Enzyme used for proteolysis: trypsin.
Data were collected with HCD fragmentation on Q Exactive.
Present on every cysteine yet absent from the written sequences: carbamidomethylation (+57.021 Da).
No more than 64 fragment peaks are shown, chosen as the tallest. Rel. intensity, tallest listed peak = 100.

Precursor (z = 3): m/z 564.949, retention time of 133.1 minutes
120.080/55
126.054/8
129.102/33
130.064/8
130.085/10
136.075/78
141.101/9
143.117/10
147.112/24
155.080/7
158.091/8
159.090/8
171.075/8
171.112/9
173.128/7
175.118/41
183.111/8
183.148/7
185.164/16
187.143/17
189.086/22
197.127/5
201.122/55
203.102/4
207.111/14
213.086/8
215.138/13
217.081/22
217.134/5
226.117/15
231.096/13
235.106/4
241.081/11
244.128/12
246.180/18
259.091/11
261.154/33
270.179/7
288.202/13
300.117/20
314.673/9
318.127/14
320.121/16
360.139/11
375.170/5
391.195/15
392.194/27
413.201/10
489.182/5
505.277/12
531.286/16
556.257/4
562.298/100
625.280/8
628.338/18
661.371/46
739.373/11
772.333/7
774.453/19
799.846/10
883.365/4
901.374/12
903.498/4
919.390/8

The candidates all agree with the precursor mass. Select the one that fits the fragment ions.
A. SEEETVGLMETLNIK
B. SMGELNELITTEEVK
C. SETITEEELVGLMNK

The answer is C.

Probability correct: 99%
Peaks accounted for: 129.102 = y(1)-18; 130.085 = y(1)-17; 147.112 = y(1); 189.086 = a(2); 217.081 = b(2); 244.128 = y(2)-17; 261.154 = y(2); 270.179 = internal LVG; 300.117 = b(3)-18; 318.127 = b(3); 360.139 = internal TEE; 375.170 = y(3)-17; 392.194 = y(3); 413.201 = b(4)-18; 489.182 = internal TEEE; 505.277 = y(4); 562.298 = y(5); 661.371 = y(6); 772.333 = b(7)-18; 774.453 = y(7); 901.374 = b(8)-18; 903.498 = y(8); 919.390 = b(8)